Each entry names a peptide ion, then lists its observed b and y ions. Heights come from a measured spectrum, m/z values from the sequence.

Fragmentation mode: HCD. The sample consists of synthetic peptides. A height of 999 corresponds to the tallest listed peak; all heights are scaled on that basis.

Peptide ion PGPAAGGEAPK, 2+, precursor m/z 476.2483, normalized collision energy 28
147.113[296] [y1]
155.081[347] [b2]
244.166[266] [y2]
315.203[60] [y3]
323.171[118] [b4]
394.208[126] [b5]
399.211[999] [y9++]
427.722[184] [y10++]
558.288[311] [y6]
629.325[320] [y7]
700.362[153] [y8]
708.331[130] [b9]
797.415[151] [y9]
805.384[101] [b10]
854.437[347] [y10]

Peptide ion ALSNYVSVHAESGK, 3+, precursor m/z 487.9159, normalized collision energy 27
147.113[128] [y1]
185.128[323] [b2]
204.134[51] [y2]
272.160[60] [b3]
291.166[67] [y3]
314.656[62] [y6++]
364.190[31] [y7++]
407.706[147] [y8++]
420.209[27] [y4]
457.241[208] [y9++]
491.246[121] [y5]
538.772[332] [y10++]
595.794[185] [y11++]
628.305[176] [y6]
639.310[999] [y12++]
695.852[76] [y13++]
727.373[73] [y7]
814.405[481] [y8]
913.474[236] [y9]
1076.537[75] [y10]

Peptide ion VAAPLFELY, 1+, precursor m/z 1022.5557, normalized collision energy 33
171.113[601] [b2]
182.081[303] [y1]
242.150[633] [b3]
295.165[999] [y2]
339.203[665] [b4]
424.208[80] [y3]
452.287[581] [b5]
571.276[124] [y4]
599.355[421] [b6]
684.360[12] [y5]
728.398[353] [b7]
781.413[554] [y6]
841.482[50] [b8]
852.450[100] [y7]